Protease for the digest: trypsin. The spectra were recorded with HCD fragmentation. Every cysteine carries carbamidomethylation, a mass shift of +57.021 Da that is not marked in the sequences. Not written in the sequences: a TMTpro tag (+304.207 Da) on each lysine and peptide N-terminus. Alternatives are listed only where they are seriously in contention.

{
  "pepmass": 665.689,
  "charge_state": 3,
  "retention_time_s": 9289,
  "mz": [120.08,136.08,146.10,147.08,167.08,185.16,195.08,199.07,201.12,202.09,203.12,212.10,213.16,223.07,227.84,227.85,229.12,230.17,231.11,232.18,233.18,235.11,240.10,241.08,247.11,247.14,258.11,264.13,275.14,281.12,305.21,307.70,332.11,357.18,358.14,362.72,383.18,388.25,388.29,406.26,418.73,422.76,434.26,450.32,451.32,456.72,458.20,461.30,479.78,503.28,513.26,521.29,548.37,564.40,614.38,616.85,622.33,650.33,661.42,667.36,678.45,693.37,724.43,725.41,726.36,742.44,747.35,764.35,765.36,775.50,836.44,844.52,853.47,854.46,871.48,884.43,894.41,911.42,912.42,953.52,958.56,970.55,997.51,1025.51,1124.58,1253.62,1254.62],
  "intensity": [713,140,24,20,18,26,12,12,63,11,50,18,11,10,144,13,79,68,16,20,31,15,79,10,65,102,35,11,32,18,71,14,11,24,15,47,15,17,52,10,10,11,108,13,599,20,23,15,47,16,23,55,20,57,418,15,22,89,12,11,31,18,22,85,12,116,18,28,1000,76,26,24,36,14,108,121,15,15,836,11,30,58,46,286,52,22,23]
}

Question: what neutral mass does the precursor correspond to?
It comes to 1994.045 Da, via (m/z − 1.00728) × 3.

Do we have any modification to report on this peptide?
Negative.

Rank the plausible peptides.
1. ESEDFIVEQYK, confident, 99%

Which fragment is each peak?
120.08 -> immonium F; 136.08 -> immonium Y; 185.16 -> internal IV-CO; 201.12 -> internal VE-CO; 213.16 -> internal IV; 229.12 -> internal VE; 240.10 -> internal EQ-H2O; 258.11 -> internal EQ; 305.21 -> tag ion; 307.70 -> y2++; 332.11 -> internal SED; 357.18 -> internal VEQ; 406.26 -> a1; 434.26 -> b1; 451.32 -> y1; 503.28 -> b2-H2O; 521.29 -> b2; 614.38 -> y2; 622.33 -> a3; 650.33 -> b3; 724.43 -> y3-H2O; 725.41 -> y3-NH3; 742.44 -> y3; 747.35 -> b4-H2O; 765.36 -> b4; 853.47 -> y4-H2O; 871.48 -> y4; 884.43 -> a5; 894.41 -> b5-H2O; 912.42 -> b5; 953.52 -> y5-NH3; 970.55 -> y5; 997.51 -> a6; 1025.51 -> b6; 1124.58 -> b7; 1253.62 -> b8; 1254.62 -> b8 isotope

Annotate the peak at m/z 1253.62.
Identity of m/z 1253.62: b8 - the first 8 residues (ESEDFIVE), charge 1+.